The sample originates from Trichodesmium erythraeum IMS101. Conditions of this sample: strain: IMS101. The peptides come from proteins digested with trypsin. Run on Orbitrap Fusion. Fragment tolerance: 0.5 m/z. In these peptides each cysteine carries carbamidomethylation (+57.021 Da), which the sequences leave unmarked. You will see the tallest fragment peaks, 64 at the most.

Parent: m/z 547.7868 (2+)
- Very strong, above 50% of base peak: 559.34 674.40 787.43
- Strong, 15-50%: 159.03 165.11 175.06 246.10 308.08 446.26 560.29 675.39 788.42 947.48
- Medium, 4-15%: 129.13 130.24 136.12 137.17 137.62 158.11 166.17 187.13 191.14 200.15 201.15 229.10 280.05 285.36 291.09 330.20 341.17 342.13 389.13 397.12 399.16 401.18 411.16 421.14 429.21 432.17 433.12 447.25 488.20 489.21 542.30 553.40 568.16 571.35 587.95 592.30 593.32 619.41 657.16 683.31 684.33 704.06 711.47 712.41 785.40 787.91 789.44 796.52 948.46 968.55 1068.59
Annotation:
mz,ion
787.43,y7
674.40,y6
559.34,y5
308.08,b2
246.10,y2
446.26,y4
560.29,y5 M+1
175.06,y1
675.39,y6 M+1
947.48,y8
291.09,b2-17
429.21,y4-17
948.46,y8 M+1
341.17,y3-18
280.05,a2
542.30,y5-17
447.25,y4 M+1
421.14,b3
158.11,y1-17
229.10,y2-17
Sequence: FCIDLSIAR [99%]
PTMs: only the fixed ones; Formula: C48H79N13O14S; Monoisotopic mass: 1093.5590 Da; Mass error: +0.0 ppm; Source protein: Histidine--tRNA ligase (hisS, Q117Y8); Location: 290-298; Order not shown by the fragments: S6-I7